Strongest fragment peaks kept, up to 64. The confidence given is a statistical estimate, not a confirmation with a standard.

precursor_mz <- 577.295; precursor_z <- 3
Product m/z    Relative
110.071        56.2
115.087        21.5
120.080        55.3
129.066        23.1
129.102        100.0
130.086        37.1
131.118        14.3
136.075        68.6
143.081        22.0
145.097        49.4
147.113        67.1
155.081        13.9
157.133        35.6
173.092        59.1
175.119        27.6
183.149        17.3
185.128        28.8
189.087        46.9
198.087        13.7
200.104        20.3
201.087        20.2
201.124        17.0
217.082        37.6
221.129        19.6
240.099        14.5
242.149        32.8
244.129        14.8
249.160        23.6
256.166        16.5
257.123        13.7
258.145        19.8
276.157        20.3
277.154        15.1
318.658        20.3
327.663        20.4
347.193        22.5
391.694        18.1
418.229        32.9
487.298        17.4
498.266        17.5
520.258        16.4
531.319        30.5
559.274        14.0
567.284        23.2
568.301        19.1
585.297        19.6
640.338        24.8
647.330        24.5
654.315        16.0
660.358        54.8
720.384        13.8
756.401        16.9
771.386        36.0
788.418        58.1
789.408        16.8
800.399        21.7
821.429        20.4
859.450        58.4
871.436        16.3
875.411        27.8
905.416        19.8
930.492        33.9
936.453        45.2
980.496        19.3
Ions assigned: 147.113 y1, 276.157 y2, 347.193 y3, 418.229 y4, 531.319 y5, 660.358 y6, 788.418 y7, 859.450 y8, 930.492 y9, 242.149 b2, 498.266 b4, 585.297 b5, 800.399 b7, 871.436 b8, 129.102 y1-H2O, 130.086 y1-NH3, 258.145 y2-H2O, 771.386 y7-NH3, 567.284 b5-H2O, 654.315 b6-H2O, 256.166 internal LAA
Likeliest peptide: LQQQSSQAAQELAAEK [almost certain, 99%]
Modified residues: none | Formula: C71H120N22O28 | Matched intensity: 40% | Bond coverage: 12 of 15 | Species: Mus musculus | Order not shown by the fragments: L1-Q2, S6-Q7

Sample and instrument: The study's record names Homo sapiens and Mus musculus. For digestion, trypsin was used. Peptides were fragmented with HCD.